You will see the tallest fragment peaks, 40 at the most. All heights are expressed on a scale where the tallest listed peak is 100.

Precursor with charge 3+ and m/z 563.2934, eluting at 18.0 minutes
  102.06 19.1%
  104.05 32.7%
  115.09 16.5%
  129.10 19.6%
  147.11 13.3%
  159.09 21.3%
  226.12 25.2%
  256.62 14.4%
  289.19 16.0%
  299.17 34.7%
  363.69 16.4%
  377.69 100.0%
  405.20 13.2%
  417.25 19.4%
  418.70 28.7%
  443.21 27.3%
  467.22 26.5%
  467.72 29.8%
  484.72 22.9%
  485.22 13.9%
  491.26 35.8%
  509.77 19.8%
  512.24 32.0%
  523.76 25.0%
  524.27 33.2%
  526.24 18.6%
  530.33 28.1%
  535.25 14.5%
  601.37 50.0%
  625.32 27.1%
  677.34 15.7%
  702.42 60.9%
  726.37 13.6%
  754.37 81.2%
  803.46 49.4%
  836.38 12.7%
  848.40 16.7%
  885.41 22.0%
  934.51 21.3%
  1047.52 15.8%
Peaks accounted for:
| m/z | ion |
|---|---|
| 147.11 | y1 |
| 289.19 | y3 |
| 417.25 | y4 |
| 530.33 | y5 |
| 601.37 | y6 |
| 702.42 | y7 |
| 803.46 | y8 |
| 934.51 | y9 |
| 512.24 | b4 |
| 256.62 | b4++ |
| 625.32 | b5 |
| 754.37 | b6 |
| 377.69 | b6++ |
| 885.41 | b7 |
| 443.21 | b7++ |
| 129.10 | y1-H2O |
| 523.76 | y10-NH3++ |
| 484.72 | b8-H2O++ |
| 485.22 | b8-NH3++ |
| 535.25 | b9-H2O++ |
| 726.37 | a6 |
| 467.22 | internal HSLE |
| 102.06 | imm E |
| 104.05 | imm M |
Best candidate: MRHSLEMTTAIQAAK
Match confidence: 99%
Modified residues: none; Elemental formula: C70H122N22O22S2; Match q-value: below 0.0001; Species: Akkermansia muciniphila; Stretches of unproven order: M1-S4

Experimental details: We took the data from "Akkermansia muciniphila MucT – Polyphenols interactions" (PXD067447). Sample source (organism): Akkermansia muciniphila ATCC BAA-835. The sample: strain: MucT (ATCC BAA-835); material: cells; medium: basal medium; treatment: vehicle control; time: 21 h. Protease for the digest: trypsin. The measurements used Orbitrap Exploris 480 as the mass spectrometer and HCD for fragmentation.